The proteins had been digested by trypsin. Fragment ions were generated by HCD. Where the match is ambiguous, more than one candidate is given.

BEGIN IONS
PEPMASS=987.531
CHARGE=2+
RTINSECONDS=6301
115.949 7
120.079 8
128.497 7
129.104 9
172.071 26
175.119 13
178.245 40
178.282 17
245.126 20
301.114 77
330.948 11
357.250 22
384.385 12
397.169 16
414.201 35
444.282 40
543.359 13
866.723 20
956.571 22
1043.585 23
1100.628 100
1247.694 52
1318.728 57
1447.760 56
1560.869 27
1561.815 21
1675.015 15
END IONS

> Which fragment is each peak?
- 120.079: imm(F)
- 172.071: b2
- 301.114: b3
- 357.250: y3
- 397.169: b4-17
- 414.201: b4
- 444.282: y4
- 543.359: y5
- 956.571: y10
- 1100.628: y12
- 1247.694: y13
- 1318.728: y14
- 1447.760: y15
- 1560.869: y16

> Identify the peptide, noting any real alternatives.
NGELLEAFGSGTAAIVSPIK
Conf.: 99%
Close rivals: none in contention